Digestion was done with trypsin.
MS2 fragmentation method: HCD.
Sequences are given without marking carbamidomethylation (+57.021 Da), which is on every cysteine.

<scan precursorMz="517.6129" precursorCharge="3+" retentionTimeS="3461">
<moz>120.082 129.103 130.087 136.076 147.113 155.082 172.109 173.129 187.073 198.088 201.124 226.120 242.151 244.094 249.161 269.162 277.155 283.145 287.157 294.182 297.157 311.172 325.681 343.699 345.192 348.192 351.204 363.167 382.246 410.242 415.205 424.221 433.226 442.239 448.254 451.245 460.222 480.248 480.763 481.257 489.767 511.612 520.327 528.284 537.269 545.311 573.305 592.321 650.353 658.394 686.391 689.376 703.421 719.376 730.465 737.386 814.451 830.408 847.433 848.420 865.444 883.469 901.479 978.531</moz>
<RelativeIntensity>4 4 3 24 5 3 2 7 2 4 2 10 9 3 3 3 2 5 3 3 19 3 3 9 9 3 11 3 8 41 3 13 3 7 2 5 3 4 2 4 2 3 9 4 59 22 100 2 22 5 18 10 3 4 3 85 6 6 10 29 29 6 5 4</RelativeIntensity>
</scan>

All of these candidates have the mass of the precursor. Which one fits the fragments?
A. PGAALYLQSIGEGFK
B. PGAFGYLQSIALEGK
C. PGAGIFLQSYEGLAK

Choose A, PGAALYLQSIGEGFK. Matched b and y ions stand at 20 for A, 3 for B and 4 for C.

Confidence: firm
Assigned peaks: imm. F (120.082); y1-H2O (129.103); y1-NH3 (130.087); imm. Y (136.076); y1 (147.113); b2 (155.082); SI-CO internal (173.129); GE internal (187.073); SI internal (201.124); b3 (226.120); LQ internal (242.151); GEG internal (244.094); a4 (269.162); y2-NH3 (277.155); y2 (294.182); b4 (297.157); y6++ (325.681); ALY internal (348.192); y3 (351.204); a5 (382.246); b5 (410.242); y8-H2O++ (424.221); y8++ (433.226); y4 (480.248); y9-H2O++ (480.763); y9-NH3++ (481.257); y9++ (489.767); precursor-H2O+++ (511.612); y5 (537.269); a6 (545.311); b6 (573.305); y6 (650.353); a7 (658.394); b7 (686.391); y7-H2O (719.376); y7 (737.386); b8 (814.451); y8-H2O (847.433); y8-NH3 (848.420); y8 (865.444); b9-H2O (883.469); b9 (901.479); y9 (978.531)